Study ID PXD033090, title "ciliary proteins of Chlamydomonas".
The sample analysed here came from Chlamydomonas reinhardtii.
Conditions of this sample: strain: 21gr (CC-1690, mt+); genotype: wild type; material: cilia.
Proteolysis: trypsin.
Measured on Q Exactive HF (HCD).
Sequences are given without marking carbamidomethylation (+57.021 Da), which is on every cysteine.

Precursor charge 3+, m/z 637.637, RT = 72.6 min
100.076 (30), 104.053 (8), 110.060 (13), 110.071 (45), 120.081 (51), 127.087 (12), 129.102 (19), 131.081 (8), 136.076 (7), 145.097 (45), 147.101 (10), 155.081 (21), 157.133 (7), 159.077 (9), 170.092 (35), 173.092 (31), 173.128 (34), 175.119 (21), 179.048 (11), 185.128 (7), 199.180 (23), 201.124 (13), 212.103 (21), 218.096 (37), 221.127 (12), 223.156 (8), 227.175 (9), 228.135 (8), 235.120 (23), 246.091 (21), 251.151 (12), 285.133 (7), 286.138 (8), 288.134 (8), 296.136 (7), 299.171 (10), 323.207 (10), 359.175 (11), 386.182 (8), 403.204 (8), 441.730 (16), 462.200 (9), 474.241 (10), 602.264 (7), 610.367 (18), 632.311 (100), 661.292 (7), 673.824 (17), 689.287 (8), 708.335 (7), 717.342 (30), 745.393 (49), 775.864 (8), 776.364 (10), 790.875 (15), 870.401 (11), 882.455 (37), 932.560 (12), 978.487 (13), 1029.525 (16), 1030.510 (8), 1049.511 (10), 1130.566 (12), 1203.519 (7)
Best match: ATGTFSSETFHIGTAGGNR
Reliability: confident
Modifications: none
Formula: C81H123N25O29
Intensity explained: 54%
Bond coverage: 12 of 18
Assignments: y1 (175.12), y4 (403.20), y5 (474.24), y7 (632.31), y8 (745.39), y9 (882.46), y9++ (441.73), y10 (1029.53), y11 (1130.57), y13++ (673.82), y14++ (717.34), y15++ (790.88), b2 (173.09), y4-NH3 (386.18), y14-H2O++ (708.34), b2-H2O (155.08), b3-H2O (212.10), a2 (145.10), internal TG-CO (131.08), internal TG (159.08), internal HI-CO (223.16), internal HI (251.15), internal FH (285.13), imm H (110.07), imm F (120.08)